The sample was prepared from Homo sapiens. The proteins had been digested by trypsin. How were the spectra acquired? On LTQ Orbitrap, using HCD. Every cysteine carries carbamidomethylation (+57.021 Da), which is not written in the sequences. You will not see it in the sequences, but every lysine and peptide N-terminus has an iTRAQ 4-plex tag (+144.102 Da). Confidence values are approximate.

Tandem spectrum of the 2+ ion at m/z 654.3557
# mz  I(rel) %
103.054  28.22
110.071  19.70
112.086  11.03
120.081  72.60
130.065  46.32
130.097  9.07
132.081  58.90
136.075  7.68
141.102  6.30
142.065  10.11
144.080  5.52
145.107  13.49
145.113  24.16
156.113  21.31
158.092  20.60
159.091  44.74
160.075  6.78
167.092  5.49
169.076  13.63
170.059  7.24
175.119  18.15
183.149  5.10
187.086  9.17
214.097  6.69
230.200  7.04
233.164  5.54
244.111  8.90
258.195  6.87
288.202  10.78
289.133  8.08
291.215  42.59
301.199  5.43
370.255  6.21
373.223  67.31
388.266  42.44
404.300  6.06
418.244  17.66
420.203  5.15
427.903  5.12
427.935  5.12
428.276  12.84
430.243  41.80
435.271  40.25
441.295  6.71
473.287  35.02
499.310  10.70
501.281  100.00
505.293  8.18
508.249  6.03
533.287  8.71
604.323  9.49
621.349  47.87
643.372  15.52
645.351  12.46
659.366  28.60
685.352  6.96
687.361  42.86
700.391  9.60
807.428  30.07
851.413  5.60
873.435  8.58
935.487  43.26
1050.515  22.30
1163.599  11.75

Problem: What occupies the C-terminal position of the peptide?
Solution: It is arginine (R).

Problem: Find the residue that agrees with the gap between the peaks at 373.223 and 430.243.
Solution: The match is glycine (G): gap 57.020, residue mass 57.021.

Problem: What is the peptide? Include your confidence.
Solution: LDGAWWFLR
Match confidence: 99%
Other candidates: none

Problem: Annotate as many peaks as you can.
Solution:
y1: 175.12
y2: 288.20
y3: 435.27
y4: 621.35
y5: 807.43
y7: 935.49
y8: 1050.52
b1: 258.20
b2: 373.22
b3: 430.24
b4: 501.28
b5: 687.36
b6: 873.44
y1-NH3: 158.09
y3-NH3: 418.24
y4-NH3: 604.32
a1: 230.20
a4: 473.29
a5: 659.37
precursor-H2O^2: 645.35
imm(R-NH3): 112.09
imm(F): 120.08
imm(W): 159.09

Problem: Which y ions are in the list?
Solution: y1, y2, y3, y4, y5, y7 and y8.

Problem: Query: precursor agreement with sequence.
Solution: The calculated m/z comes out at 654.3545, for an error of +1.8 ppm.

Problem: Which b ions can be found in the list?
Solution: b1, b2, b3, b4, b5 and b6.